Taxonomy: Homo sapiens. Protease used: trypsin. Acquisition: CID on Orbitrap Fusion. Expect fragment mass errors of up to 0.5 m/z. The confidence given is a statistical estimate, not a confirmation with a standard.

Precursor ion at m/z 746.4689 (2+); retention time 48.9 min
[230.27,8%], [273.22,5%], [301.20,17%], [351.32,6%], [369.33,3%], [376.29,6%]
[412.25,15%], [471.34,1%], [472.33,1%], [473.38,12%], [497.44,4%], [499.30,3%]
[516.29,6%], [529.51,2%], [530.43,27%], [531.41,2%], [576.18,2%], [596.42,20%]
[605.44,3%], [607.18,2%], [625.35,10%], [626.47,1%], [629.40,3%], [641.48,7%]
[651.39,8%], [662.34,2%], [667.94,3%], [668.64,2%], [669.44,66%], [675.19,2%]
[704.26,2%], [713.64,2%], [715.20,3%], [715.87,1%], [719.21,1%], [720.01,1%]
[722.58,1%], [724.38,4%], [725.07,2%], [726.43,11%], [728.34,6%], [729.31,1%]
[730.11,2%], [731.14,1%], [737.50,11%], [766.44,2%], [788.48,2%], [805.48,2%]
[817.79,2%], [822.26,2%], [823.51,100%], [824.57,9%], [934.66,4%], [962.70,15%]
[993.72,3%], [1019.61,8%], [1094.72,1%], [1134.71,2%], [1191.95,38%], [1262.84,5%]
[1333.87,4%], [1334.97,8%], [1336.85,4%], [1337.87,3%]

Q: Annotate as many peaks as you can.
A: 376.29 (y1 +K[+229.1629]), 473.38 (y2 +P), 530.43 (y3 +G), 629.40 (y4 +V), 726.43 (y5 +P), 823.51 (y6 +P), 412.25 (y6^2), 993.72 (y7 +K[+42.0106]), 497.44 (y7^2), 1191.95 (y9 +PT), 596.42 (y9^2), 301.20 (b1 +[+229.1629]-A), 499.30 (b3 +PT), 669.44 (b4 +K[+42.0106]), 766.44 (b5 +P), 962.70 (b7 +PV), 1019.61 (b8 +G), 805.48 (y6-H2O), 651.39 (b4-H2O), 273.22 (a1), 471.34 (a3), 641.48 (a4), 934.66 (a7), 737.50 (parent-H2O^2), 531.41 (y3 M+1), 824.57 (y6 M+1)

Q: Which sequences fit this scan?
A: {"[+229.1629]-APTK[+42.0106]PPVGPK[+229.1629]": "99%"}

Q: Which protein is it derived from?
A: ELL-associated factor 1 (EAF1, Q96JC9), residues 147 to 156.

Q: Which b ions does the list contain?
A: b1, b3, b4, b5, b7 and b8.

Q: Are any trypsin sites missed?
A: No missed cleavages.